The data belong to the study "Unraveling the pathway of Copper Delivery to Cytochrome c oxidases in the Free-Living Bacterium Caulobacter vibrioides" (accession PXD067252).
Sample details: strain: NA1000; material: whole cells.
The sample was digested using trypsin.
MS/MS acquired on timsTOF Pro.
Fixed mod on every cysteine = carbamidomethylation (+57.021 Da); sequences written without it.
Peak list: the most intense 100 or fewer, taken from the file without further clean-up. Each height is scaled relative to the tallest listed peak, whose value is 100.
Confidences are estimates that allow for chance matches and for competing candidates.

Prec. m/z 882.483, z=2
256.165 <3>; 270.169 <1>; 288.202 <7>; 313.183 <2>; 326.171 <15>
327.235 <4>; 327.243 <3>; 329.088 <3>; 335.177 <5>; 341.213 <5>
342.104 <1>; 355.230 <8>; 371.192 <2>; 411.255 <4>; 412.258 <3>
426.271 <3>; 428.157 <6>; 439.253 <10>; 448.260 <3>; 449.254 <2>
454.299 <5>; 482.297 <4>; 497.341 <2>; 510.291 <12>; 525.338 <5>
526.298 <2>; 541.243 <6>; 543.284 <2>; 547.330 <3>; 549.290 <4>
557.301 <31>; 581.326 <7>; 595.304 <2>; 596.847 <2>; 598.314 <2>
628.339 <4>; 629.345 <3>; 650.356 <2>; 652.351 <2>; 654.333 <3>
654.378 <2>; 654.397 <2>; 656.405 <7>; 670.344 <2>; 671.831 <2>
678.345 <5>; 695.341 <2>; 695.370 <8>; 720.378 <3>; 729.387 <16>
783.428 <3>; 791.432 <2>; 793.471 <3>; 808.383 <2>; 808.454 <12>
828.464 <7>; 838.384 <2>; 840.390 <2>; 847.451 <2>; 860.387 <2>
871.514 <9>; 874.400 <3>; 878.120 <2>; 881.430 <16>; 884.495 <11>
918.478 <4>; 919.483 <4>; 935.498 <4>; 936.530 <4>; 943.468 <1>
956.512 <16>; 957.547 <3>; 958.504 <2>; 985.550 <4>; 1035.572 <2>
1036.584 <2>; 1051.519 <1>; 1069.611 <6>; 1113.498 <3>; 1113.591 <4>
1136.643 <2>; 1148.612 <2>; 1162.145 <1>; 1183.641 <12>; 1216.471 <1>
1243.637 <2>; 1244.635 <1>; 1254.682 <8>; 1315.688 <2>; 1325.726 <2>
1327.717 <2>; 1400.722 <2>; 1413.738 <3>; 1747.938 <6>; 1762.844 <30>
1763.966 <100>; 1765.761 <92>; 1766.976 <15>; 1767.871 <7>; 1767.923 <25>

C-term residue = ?
Arginine (R)

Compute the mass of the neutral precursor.
1762.951 Da, obtained as 2 × (m/z − 1.00728).

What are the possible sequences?
PLDIAANIQVTAPVEGR
Certainty: near certain, 99%

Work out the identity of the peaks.
int IAA = 256.165 | b3 = 326.171 | int DIAA = 371.192 | b4 = 439.253 | a5 = 482.297 | b5 = 510.291 | y10-H2O(2+) = 526.298 | y5 = 557.301 | b6 = 581.326 | y6 = 628.339 | y6 M+1 = 629.345 | b7-NH3 = 678.345 | b7 = 695.370 | y7 = 729.387 | b8-NH3 = 791.432 | b8 = 808.454 | y8 = 828.464 | y9 = 956.512 | b10 = 1035.572 | b10 M+1 = 1036.584 | y10 = 1069.611 | b11 = 1136.643 | y11 = 1183.641 | y12 = 1254.682 | y13 = 1325.726 | p = 1763.966

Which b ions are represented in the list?
b3, b4, b5, b6, b7, b8, b10 and b11.

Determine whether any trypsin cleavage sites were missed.
No site was missed.

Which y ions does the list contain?
y5, y6, y7, y8, y9, y10, y11, y12 and y13.

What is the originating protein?
Malate synthase (CCNA_01843, A0A0H3C7J5), residues 2 to 18.